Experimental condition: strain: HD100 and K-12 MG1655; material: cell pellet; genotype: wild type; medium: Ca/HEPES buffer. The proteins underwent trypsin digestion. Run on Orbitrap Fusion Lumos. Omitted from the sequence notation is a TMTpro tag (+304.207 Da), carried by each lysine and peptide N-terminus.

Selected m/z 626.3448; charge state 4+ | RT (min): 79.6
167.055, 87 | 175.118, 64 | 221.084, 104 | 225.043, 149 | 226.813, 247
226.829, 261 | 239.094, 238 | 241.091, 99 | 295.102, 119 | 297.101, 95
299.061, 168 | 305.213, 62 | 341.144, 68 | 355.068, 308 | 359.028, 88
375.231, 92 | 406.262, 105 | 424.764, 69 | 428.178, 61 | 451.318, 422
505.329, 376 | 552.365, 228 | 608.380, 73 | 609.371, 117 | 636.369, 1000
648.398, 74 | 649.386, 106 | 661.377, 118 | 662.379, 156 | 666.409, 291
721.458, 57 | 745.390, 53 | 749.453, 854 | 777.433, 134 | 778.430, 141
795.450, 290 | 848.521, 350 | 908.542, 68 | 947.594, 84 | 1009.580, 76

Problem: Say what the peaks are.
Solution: y1 +K (451.318); y2 +T (552.365); y3 +N (666.409); y4 +E (795.450); y5 +I (908.542); y6 +T (1009.580); b1 +T (406.262); b2 +V (505.329); b3 +M (636.369); b4 +I (749.453); b5 +V (848.521); b6 +V (947.594); y3-H2O (648.398); y3-NH3 (649.386); y4-H2O (777.433); y4-NH3 (778.430); a3 (608.380); a4 (721.458); intact tag (305.213)

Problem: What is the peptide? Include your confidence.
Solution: {"TVMIVVSDSQETIENTK": 0.99}

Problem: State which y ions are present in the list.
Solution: y1, y2, y3, y4, y5 and y6.

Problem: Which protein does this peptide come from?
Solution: DNA binding HTH domain-containing protein (Bd1238, Q6MNL0), residues 4 to 20.